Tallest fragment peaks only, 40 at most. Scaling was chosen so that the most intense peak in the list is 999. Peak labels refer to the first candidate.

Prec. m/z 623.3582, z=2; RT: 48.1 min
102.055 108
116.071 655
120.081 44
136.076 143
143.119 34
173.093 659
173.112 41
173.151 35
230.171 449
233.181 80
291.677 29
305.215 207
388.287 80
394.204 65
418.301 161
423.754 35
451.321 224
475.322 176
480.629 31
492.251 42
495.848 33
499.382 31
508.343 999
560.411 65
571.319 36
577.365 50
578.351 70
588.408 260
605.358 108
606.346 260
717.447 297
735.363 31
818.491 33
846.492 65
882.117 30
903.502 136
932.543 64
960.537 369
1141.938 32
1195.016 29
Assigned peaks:
116.071 → y1
173.093 → y2
418.301 → b1
475.322 → b2
588.408 → b3
717.447 → b4
846.492 → b5
960.537 → b7
560.411 → a3
932.543 → a7
102.055 → imm E
305.215 → intact tag
First choice: [TMTpro]-LGLEEGGLGP
Estimated confidence: 99%
Modified residues: a TMTpro tag on the N-terminus | Calculated monoisotopic mass: 1244.6937 Da | Error: +6.5 ppm | Intensity explained: 49% | Backbone bonds with an ion: 8 of 9 | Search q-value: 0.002 | Source protein: Phosphatidylinositol 4,5-bisphosphate 5-phosphatase A (Inpp5j, P59644) | Residues: 994-1003 | Precursor neutral mass: 1244.702 Da | Order not shown by the fragments: none

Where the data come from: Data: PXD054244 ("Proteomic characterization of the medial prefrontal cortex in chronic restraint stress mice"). In terms of species, the sample is from Mus musculus. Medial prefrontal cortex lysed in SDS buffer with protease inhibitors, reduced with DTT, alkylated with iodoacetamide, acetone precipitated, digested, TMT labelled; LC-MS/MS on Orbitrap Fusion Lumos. The proteins were cleaved with trypsin. MS/MS acquired on Orbitrap Fusion Lumos.